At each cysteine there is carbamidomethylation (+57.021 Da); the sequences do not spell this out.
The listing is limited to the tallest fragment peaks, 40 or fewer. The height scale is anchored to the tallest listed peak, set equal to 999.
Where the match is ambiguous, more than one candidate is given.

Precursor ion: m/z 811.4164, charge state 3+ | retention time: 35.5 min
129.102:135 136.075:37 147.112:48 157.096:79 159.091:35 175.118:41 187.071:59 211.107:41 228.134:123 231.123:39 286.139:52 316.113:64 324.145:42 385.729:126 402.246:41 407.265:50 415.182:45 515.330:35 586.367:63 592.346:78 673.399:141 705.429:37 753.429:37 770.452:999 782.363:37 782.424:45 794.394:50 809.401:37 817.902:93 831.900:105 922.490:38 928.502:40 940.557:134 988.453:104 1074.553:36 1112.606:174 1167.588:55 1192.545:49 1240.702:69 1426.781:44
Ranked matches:
- VGEEYYKHWKGDGIPSAIINR (99%)
Intensity explained: 81% | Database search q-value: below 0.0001 | Neutral mass: 2431.227 Da
Fragment assignments:
y1 175.12
y3 402.25
y4 515.33
y5 586.37
y6 673.40
y7 770.45
y7(2+) 385.73
y9 940.56
y11 1112.61
y12 1240.70
y13 1426.78
y14(2+) 782.42
b2 157.10
b3 286.14
b4 415.18
b9 1192.55
b14(2+) 831.90
y7-NH3 753.43
b8-H2O 988.45
a2 129.10
internal GE 187.07
internal IN 228.13
internal GEE 316.11
internal HW 324.15
Imm-Y 136.08
Imm-W 159.09

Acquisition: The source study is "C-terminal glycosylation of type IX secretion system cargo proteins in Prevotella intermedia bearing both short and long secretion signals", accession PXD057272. Sample origin: Prevotella intermedia ATCC 25611 = DSM 20706. The study characterises C-terminal glycosylation and signal cleavage of type IX secretion system cargo proteins in Prevotella intermedia, which carry short or long C-terminal signal domains. Membrane and outer membrane vesicle fractions were partially deglycosylated, separated by SDS-PAGE into gel segments and analysed by LC-MS/MS; culture fluid proteins below 10 kDa were analysed to locate cleavage sites. Sample details: strain: ATCC 25611; medium: brain-heart infusion and tryptic soy broth with hemin, vitamin K and cysteine; time: 24 h growth. enzyme=trypsin. Instrument of acquisition: Orbitrap Fusion Lumos.